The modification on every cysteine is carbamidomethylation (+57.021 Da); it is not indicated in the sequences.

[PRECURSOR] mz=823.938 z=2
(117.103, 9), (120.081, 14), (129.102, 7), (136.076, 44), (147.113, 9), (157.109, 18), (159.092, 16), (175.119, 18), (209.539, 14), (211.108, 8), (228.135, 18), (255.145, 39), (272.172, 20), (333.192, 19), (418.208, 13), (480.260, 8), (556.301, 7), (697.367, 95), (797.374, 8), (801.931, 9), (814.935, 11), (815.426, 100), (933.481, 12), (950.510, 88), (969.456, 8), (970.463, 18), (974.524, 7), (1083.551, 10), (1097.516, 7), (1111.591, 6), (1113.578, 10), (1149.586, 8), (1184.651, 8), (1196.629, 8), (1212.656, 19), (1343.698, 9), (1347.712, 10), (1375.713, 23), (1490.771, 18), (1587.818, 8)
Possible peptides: {"RFFLLGTDYVYPR": 0.99}
Modifications: none
Chemical formula: C80H115N19O19
Calculated monoisotopic mass: 1645.8617 Da
Backbone bonds with an ion: 10 of 12
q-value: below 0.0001
Protein match: Urea ABC transporter substrate-binding protein (BJN34_05700, A0A1U9UKT3)
Species: Cupriavidus necator
Order not fixed by the main ion series: G6-D8
Explained peaks:
mz,ion
815.426,precursor-NH3++
697.367,y5
950.510,b8
136.076,immonium Y
255.145,y2-NH3
1375.713,b11
272.172,y2
1212.656,b10
1490.771,y12
175.119,y1
970.463,y8
157.109,y1-H2O
120.081,immonium F
418.208,y3-NH3
933.481,b8-NH3
814.935,precursor-H2O++
1113.578,b9
1083.551,y9
1347.712,a11
1343.698,y11
1196.629,y10
1184.651,a10

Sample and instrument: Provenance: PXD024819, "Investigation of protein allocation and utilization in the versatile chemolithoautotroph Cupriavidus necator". The analysed material came from Cupriavidus necator H16. Protease for the digest: trypsin. Mass spectrometer Q Exactive HF, fragmentation HCD.